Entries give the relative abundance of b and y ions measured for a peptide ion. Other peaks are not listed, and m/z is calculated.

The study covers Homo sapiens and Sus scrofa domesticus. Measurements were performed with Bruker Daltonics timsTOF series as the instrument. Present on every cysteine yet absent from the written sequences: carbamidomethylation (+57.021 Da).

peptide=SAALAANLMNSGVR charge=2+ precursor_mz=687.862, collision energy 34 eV
pk 343.198 52 (b4+)
pk 414.235 44 (b5+)
pk 485.272 65 (b6+)
pk 532.284 20 (y5+)
pk 599.315 43 (b7+)
pk 663.324 43 (y6+)
pk 712.399 50 (b8+)
pk 776.408 45 (y7+)
pk 890.451 100 (y8+)
pk 961.488 91 (y9+)
pk 1032.526 9 (y10+)
pk 1145.609 43 (y11+)

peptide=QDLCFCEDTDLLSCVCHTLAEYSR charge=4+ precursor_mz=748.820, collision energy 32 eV
pk 262.151 6 (y2+)
pk 357.177 6 (b3+)
pk 517.208 44 (b4+)
pk 568.761 39 (y9++)
pk 625.294 36 (y5+)
pk 664.276 35 (b5+)
pk 738.378 27 (y6+)
pk 741.827 55 (y12++)
pk 798.369 41 (y13++)
pk 824.307 25 (b6+)
pk 854.911 72 (y14++)
pk 912.424 47 (y15++)
pk 962.948 100 (y16++)
pk 1020.462 37 (y17++)
pk 1068.376 32 (b8+)
pk 1284.451 26 (b10+)

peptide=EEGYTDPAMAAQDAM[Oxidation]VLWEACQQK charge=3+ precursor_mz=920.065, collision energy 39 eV
pk 316.114 97 (b3+)
pk 403.230 50 (y3+)
pk 475.213 100 (y7++)
pk 479.177 90 (b4+)
pk 563.261 71 (y4+)
pk 580.225 62 (b5+)
pk 634.298 54 (y5+)
pk 695.252 40 (b6+)
pk 763.340 61 (y6+)
pk 792.305 65 (b7+)
pk 863.342 33 (b8+)
pk 949.420 81 (y7+)
pk 994.382 20 (b9+)
pk 1062.504 49 (y8+)
pk 1065.419 48 (b10+)
pk 1136.456 34 (b11+)
pk 1161.572 12 (y9+)
pk 1250.551 65 (y22++)
pk 1379.542 21 (b13+)
pk 1450.579 36 (b14+)
pk 1597.615 42 (b15+)